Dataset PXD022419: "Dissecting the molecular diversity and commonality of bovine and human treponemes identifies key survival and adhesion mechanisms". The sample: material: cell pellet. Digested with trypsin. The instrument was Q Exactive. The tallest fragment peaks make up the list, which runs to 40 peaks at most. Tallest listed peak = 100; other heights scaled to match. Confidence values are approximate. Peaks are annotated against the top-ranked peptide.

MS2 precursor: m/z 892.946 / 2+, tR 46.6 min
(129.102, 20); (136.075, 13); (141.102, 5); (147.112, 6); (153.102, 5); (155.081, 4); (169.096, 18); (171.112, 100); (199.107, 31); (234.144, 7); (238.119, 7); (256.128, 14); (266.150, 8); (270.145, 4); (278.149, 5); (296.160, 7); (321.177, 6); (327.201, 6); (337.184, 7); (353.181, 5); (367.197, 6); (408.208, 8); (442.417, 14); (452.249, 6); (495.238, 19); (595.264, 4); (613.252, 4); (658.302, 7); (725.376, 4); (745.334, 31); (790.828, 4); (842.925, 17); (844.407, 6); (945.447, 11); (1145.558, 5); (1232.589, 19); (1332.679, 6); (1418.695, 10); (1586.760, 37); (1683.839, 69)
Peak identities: y(1)-H2O at 129.102, Imm-Y at 136.075, internal PA-CO at 141.102, y(1) at 147.112, internal PA at 169.096, a(2) at 171.112, b(2) at 199.107, y(2) at 234.144, internal PAS-H2O at 238.119, internal PAS at 256.128, internal PPA at 266.150, b(3)-H2O at 278.149, b(3) at 296.160, y(3) at 321.177, internal PPAS at 353.181, b(4) at 367.197, y(4) at 408.208, internal PPASV at 452.249, y(5) at 495.238, y(6) at 658.302, y(7) at 745.334, y(8) at 844.407, y(9) at 945.447, y(11) at 1145.558, y(12) at 1232.589, y(14) at 1418.695, y(17) at 1683.839
Call: TPPASVSSLTVSYSSSSK (confidence 0.99)
Mods: none
Formula: C76H125N19O30
Cleavages seen: 15 of 17
Protein match: Fibronectin type-III domain-containing protein (HMPREF9195_00674, A0AA87NW58)
Precursor neutral mass: 1783.877 Da
Residues the ladder does not order: S5-V6, S8-L9